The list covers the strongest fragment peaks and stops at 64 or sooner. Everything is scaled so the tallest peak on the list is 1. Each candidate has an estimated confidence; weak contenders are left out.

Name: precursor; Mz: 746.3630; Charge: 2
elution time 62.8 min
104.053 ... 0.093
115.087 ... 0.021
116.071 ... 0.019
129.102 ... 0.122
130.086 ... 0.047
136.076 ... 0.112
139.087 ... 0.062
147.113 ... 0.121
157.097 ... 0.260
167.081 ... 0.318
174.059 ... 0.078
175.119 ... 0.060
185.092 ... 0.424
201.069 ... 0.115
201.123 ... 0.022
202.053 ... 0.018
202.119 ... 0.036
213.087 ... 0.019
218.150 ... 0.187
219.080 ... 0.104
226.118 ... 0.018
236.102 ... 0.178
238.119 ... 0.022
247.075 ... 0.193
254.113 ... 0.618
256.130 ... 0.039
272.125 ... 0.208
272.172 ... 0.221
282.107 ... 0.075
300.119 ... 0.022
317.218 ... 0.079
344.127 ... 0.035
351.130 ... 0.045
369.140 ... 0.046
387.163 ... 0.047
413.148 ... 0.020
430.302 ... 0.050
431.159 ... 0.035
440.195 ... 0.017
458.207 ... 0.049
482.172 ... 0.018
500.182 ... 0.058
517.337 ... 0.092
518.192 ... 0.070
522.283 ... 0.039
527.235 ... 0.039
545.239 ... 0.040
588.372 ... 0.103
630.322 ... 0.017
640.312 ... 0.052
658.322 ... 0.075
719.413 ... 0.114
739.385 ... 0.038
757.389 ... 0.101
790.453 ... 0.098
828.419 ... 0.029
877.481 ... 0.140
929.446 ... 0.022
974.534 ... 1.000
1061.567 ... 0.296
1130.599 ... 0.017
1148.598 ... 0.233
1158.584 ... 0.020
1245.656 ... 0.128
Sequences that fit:
1) MDPSSPSAMASLVAK 99%
Mods: none; Elemental formula: C62H106N16O22S2; Theoretical neutral mass: 1490.7109 Da; Precursor mass error: +0.4 ppm; Share of listed intensity explained: 79%
Ion assignments:
104.053 ... 0.093 = imm. M
115.087 ... 0.021 = ?
116.071 ... 0.019 = ?
129.102 ... 0.122 = y1-H2O
130.086 ... 0.047 = y1-NH3
136.076 ... 0.112 = ?
139.087 ... 0.062 = ?
147.113 ... 0.121 = y1
157.097 ... 0.260 = PS-CO internal
167.081 ... 0.318 = PS-H2O internal
174.059 ... 0.078 = ?
175.119 ... 0.060 = ?
185.092 ... 0.424 = PS internal
201.069 ... 0.115 = ?
201.123 ... 0.022 = y2-NH3
202.053 ... 0.018 = ?
202.119 ... 0.036 = ?
213.087 ... 0.019 = DP internal
218.150 ... 0.187 = y2
219.080 ... 0.104 = a2
226.118 ... 0.018 = ?
236.102 ... 0.178 = ?
238.119 ... 0.022 = PSA-H2O internal
247.075 ... 0.193 = b2
254.113 ... 0.618 = PSS-H2O internal
256.130 ... 0.039 = PSA internal
272.125 ... 0.208 = PSS internal
272.172 ... 0.221 = ?
282.107 ... 0.075 = DPS-H2O internal
300.119 ... 0.022 = DPS internal
317.218 ... 0.079 = y3
344.127 ... 0.035 = b3
351.130 ... 0.045 = ?
369.140 ... 0.046 = ?
387.163 ... 0.047 = ?
413.148 ... 0.020 = b4-H2O
430.302 ... 0.050 = y4
431.159 ... 0.035 = b4
440.195 ... 0.017 = ?
458.207 ... 0.049 = PSAMA internal
482.172 ... 0.018 = ?
500.182 ... 0.058 = b5-H2O
517.337 ... 0.092 = y5
518.192 ... 0.070 = b5
522.283 ... 0.039 = y11-H2O 2+
527.235 ... 0.039 = ?
545.239 ... 0.040 = PSAMAS internal
588.372 ... 0.103 = y6
630.322 ... 0.017 = ?
640.312 ... 0.052 = ?
658.322 ... 0.075 = ?
719.413 ... 0.114 = y7
739.385 ... 0.038 = ?
757.389 ... 0.101 = ?
790.453 ... 0.098 = y8
828.419 ... 0.029 = ?
877.481 ... 0.140 = y9
929.446 ... 0.022 = ?
974.534 ... 1.000 = y10
1061.567 ... 0.296 = y11
1130.599 ... 0.017 = ?
1148.598 ... 0.233 = y12
1158.584 ... 0.020 = ?
1245.656 ... 0.128 = y13

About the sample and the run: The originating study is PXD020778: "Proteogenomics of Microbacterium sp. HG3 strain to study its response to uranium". The sample originates from Microbacterium sp. Experimental condition: strain: HG3. Digestion protease: trypsin. Instrument of acquisition: Q Exactive HF.